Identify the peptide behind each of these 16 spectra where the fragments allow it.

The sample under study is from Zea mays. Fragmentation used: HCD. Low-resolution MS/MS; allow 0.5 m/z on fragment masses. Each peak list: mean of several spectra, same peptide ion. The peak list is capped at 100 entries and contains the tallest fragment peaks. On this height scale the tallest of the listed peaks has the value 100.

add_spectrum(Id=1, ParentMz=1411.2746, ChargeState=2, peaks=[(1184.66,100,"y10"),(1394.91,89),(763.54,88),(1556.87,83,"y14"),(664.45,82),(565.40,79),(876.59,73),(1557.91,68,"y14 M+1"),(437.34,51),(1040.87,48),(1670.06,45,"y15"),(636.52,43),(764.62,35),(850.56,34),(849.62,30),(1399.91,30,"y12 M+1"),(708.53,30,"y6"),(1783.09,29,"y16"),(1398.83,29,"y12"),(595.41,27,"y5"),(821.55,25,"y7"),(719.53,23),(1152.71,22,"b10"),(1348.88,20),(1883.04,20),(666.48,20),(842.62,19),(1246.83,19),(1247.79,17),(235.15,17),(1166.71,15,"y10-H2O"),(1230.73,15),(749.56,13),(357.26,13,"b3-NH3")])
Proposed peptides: {"YLPPELQVVLISATLPHEILEMTSK": "90%"}

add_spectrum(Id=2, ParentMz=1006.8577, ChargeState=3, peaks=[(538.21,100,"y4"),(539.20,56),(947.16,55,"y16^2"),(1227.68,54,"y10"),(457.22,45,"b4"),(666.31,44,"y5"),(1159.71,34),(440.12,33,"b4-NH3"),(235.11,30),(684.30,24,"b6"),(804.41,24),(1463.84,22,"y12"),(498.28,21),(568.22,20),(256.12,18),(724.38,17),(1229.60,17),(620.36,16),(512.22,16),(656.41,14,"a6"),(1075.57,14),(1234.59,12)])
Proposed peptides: {"WGVNVQPLSGSPAN[+0.9840]FHVYTALLKPHER": "70%", "WGVNVQ[+0.9840]PLSGSPANFHVYTALLKPHER": "15%"}

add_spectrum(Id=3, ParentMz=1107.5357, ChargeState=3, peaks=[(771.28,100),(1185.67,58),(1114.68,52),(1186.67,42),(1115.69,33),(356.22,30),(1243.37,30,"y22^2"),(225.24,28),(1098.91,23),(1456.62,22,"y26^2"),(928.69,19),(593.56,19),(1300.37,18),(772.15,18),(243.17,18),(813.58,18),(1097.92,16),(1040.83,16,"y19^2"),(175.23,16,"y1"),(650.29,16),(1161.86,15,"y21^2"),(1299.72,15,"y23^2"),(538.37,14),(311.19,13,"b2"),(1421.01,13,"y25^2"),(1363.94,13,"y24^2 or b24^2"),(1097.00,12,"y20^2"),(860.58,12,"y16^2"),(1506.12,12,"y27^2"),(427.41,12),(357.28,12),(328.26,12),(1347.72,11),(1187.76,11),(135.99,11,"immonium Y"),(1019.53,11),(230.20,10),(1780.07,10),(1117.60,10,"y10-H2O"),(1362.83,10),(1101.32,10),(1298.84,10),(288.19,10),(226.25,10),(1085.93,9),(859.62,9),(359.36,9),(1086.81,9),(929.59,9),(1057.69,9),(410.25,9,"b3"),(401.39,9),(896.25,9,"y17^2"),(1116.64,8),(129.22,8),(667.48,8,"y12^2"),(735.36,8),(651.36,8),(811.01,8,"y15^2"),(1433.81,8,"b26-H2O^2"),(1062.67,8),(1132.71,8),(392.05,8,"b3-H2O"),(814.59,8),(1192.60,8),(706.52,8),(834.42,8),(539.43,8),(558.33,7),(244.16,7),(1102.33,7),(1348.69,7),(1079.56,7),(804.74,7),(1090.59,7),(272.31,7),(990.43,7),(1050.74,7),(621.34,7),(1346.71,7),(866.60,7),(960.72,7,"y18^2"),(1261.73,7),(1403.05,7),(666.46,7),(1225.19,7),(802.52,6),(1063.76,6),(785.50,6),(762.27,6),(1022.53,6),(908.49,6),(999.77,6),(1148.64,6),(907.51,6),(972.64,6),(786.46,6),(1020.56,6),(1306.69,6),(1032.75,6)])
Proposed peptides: {"YM[+15.9949]VANQLYELC[+57.0215]EAVGTEPTRGDLVSAYVR": "99%"}

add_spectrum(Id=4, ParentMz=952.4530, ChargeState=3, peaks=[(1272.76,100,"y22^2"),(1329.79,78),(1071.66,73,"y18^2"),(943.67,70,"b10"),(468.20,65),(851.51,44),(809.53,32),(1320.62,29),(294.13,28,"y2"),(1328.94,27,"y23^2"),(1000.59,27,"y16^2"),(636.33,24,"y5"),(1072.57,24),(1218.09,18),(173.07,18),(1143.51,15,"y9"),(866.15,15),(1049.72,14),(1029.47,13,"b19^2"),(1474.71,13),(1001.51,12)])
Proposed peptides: {"VVIGMDVAASEFYSDKDQTYDLNFK": "90%"}

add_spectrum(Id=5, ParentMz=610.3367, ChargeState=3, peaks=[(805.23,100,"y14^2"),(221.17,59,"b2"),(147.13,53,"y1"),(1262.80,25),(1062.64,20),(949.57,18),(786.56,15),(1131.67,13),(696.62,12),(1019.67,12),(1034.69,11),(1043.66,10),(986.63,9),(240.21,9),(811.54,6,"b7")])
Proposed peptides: {"YGSIFSRPQGLYISLK": "60%"}

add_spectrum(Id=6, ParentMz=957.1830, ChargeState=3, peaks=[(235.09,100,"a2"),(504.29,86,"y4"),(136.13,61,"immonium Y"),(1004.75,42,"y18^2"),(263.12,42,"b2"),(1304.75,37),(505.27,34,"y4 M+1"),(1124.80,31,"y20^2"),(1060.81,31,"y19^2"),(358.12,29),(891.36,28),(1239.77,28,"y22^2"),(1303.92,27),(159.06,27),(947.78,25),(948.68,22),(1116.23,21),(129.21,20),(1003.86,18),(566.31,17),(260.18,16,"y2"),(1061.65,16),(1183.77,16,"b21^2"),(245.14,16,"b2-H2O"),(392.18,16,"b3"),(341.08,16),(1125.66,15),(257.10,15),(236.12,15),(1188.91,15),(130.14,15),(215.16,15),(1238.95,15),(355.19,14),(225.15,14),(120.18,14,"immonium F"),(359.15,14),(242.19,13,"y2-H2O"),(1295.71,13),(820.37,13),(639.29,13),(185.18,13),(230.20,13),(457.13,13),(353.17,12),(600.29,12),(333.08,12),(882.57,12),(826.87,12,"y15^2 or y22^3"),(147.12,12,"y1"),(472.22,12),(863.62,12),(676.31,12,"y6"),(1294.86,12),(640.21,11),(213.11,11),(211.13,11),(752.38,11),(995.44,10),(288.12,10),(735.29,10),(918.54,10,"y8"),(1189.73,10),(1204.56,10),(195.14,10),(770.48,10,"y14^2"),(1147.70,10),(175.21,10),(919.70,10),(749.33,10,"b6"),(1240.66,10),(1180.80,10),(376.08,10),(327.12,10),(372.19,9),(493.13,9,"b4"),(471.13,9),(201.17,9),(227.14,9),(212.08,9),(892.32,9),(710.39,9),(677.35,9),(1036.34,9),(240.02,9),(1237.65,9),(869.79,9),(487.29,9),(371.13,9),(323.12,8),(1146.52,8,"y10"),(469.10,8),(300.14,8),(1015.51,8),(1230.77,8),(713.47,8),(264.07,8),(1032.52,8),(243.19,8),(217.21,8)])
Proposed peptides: {"YVETQQLLLQ[+0.9840]IAGHKDILEGDPFLK": "70%", "YVETQ[+0.9840]QLLLQIAGHKDILEGDPFLK": "15%", "YVETQQ[+0.9840]LLLQIAGHKDILEGDPFLK": "10%"}

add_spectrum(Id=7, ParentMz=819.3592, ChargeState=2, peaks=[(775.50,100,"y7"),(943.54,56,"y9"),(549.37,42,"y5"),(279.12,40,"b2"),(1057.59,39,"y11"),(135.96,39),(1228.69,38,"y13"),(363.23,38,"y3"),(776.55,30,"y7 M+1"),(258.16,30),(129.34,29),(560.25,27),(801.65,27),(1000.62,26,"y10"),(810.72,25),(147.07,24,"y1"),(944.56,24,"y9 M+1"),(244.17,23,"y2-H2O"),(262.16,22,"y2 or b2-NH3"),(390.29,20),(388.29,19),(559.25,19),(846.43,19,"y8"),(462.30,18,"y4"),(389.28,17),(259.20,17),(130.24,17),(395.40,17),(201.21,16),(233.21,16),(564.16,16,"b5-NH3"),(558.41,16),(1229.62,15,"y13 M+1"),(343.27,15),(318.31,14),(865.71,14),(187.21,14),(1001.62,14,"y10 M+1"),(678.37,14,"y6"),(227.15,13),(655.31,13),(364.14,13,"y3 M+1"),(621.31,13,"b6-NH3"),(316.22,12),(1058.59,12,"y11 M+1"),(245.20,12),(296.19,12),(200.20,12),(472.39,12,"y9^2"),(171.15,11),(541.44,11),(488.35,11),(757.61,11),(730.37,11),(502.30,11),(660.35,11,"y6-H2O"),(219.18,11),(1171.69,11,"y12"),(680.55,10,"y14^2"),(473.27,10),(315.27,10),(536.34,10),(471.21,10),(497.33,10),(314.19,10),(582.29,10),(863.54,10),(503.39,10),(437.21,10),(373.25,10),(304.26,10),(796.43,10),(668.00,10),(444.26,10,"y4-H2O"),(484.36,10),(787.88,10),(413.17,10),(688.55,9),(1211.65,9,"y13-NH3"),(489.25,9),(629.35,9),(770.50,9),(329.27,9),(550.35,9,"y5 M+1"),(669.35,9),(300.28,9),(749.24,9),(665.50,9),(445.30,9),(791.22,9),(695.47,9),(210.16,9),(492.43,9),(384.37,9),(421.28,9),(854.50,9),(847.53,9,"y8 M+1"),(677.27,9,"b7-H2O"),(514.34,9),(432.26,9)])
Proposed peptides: {"YN[+0.9840]MGNGGPAPESVTDK": "98%"}

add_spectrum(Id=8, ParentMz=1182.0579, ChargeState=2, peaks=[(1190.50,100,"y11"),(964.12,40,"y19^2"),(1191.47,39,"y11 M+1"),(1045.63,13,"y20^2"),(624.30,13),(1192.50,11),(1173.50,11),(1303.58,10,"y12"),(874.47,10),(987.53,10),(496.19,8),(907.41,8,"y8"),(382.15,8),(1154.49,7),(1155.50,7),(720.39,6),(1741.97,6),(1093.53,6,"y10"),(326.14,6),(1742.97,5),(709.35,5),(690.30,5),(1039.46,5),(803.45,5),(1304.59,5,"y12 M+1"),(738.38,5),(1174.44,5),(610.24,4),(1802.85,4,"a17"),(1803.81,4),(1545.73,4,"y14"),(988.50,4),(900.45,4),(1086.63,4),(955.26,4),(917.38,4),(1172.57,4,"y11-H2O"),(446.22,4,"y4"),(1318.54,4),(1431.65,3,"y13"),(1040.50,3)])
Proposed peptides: {"WSYPGGGLNQIPGEC[+57.0215]TISGDVR": "90%"}

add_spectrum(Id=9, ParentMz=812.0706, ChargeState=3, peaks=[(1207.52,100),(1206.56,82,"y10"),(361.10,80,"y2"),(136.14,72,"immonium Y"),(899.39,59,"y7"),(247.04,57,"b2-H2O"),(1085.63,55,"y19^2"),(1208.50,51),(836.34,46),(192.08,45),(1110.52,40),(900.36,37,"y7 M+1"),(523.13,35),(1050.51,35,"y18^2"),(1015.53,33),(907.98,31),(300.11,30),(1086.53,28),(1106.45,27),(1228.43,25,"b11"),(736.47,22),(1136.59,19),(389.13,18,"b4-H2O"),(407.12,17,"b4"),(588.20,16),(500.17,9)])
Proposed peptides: {"YTAATLEHGM[+15.9949]HPPISPKPEWR": "90%"}

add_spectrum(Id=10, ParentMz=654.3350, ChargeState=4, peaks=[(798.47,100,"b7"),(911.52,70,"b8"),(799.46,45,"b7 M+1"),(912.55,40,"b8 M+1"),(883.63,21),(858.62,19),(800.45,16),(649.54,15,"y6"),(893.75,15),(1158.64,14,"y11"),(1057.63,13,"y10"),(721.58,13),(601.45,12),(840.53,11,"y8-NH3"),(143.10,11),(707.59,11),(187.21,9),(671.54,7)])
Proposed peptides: {"VVHEEFGIVEGLM[+15.9949]TTVHATTATQK": "60%"}

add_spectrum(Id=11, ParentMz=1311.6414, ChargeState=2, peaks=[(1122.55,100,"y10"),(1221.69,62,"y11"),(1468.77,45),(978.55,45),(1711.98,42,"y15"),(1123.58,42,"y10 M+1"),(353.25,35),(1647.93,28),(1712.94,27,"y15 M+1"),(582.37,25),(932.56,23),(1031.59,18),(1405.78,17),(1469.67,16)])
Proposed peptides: {"VVISAPSADAPM[+15.9949]FVVGVNENSYDPK": "60%"}

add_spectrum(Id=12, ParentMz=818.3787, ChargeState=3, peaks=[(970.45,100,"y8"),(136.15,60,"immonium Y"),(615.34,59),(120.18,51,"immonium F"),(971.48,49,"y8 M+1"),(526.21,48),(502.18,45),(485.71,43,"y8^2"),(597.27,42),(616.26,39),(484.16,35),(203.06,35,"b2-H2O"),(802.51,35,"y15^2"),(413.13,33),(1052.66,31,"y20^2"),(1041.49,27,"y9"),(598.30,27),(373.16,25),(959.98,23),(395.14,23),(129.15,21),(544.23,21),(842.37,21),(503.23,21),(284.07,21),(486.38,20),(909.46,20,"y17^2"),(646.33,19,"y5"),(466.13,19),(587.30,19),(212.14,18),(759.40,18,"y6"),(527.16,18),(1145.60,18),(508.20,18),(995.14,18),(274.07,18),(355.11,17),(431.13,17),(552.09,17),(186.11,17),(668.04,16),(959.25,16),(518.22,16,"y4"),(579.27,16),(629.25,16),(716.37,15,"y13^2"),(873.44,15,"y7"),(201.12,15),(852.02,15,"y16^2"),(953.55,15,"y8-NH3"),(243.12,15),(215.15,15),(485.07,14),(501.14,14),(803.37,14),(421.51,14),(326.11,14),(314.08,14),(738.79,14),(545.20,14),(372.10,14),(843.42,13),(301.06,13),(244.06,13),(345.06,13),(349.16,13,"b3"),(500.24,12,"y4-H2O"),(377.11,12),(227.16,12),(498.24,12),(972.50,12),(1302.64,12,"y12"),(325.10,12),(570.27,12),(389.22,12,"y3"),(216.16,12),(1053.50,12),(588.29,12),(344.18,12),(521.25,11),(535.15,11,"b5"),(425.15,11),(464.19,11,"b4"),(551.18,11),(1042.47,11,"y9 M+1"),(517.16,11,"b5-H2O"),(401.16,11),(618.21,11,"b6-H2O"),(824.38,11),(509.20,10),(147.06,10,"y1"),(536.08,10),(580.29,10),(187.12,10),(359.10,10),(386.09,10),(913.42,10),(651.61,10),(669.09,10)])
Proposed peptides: {"YGQDATN[+0.9840]VGDEGGFAPNIQENKK": "99%"}

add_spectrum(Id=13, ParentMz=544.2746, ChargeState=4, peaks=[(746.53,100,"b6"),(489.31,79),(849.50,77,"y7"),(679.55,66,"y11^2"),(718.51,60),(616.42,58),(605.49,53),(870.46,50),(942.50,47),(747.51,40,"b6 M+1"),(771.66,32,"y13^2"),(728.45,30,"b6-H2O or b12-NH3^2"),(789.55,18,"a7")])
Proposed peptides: {"VREFTLAEIEHFVDPEDK": "60%"}

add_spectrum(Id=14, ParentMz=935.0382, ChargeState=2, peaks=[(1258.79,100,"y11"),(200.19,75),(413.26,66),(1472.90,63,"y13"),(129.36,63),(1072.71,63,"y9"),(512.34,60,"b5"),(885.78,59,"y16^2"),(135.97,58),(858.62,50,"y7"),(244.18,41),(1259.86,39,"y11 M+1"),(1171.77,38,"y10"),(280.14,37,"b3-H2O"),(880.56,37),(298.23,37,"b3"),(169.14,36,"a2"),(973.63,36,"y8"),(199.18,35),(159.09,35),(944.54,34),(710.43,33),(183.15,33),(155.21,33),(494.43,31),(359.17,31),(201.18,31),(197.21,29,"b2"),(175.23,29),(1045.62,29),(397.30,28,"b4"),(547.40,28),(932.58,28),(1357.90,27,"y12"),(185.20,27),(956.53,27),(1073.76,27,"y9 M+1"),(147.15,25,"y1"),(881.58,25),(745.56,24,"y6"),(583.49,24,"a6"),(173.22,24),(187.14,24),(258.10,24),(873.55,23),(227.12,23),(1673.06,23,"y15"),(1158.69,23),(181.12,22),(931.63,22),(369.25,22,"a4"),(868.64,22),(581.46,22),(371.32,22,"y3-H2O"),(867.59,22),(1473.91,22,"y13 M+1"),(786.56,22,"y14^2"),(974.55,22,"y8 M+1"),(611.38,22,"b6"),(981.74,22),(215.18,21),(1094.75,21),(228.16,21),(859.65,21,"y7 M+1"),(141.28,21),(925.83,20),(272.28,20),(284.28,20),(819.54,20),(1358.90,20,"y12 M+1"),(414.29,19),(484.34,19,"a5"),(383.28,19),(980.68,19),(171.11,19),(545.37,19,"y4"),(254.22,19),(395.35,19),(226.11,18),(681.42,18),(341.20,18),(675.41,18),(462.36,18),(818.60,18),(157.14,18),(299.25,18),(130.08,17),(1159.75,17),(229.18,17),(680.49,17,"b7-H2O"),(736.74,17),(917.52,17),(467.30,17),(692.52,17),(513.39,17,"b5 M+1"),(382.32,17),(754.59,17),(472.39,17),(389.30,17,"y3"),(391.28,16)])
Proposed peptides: {"VPTVDVSVVDLTVRIEK": "65%", "VPTVDVSVVDLTVRLEK": "35%"}

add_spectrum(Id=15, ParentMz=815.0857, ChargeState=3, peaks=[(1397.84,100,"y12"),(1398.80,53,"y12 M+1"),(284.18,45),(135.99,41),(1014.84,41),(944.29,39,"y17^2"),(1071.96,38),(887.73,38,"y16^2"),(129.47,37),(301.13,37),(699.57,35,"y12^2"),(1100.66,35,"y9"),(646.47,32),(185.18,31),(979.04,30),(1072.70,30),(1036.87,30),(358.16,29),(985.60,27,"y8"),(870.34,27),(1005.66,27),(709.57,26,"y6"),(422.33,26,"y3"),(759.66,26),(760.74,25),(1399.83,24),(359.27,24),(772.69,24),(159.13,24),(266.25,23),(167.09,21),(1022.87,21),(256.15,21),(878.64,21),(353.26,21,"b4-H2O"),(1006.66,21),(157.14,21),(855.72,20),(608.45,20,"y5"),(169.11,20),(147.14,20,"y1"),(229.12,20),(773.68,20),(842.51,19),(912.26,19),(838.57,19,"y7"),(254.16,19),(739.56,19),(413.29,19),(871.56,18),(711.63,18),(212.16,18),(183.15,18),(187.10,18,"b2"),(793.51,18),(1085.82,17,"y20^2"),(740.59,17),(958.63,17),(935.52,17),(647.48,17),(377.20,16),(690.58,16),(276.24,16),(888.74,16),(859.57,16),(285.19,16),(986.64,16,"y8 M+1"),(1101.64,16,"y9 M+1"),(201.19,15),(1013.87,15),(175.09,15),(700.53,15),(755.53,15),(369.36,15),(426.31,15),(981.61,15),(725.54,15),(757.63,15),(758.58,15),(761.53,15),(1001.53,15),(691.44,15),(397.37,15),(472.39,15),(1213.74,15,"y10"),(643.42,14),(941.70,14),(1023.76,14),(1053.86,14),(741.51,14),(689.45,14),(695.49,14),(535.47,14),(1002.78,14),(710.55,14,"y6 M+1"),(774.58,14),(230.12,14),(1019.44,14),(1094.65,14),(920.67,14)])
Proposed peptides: {"VSSPSVIGTAM[+15.9949]PSLDFETSVFKK": "99%"}

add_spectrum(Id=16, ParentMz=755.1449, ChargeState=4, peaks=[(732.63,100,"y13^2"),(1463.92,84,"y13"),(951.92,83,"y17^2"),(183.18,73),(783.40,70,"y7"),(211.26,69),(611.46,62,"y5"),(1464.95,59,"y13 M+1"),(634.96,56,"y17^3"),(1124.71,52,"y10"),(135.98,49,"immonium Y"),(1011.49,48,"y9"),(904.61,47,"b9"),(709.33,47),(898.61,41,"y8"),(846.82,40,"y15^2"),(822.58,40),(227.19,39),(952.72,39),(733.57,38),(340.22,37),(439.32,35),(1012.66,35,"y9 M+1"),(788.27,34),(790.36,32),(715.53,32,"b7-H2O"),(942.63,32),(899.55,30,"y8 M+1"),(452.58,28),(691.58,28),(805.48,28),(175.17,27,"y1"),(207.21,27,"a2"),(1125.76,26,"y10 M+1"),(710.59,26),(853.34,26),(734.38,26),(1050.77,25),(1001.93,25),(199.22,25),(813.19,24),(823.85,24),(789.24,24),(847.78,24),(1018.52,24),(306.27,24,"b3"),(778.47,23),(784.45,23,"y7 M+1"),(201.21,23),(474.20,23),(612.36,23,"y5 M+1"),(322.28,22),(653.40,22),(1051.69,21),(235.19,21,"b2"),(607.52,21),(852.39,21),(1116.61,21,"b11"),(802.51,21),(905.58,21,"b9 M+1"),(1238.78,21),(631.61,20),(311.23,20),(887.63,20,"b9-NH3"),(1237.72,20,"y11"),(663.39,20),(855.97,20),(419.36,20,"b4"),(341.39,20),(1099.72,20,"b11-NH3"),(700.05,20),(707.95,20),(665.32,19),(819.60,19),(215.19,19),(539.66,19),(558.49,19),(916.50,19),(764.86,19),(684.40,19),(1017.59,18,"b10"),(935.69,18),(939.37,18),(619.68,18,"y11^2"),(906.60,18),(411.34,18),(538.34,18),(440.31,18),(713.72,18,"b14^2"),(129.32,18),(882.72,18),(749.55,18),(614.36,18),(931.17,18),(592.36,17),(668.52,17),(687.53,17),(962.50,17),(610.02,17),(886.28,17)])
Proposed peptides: {"YAAIAQDNGLVPIVEPEILLDGDHGIER": "99%"}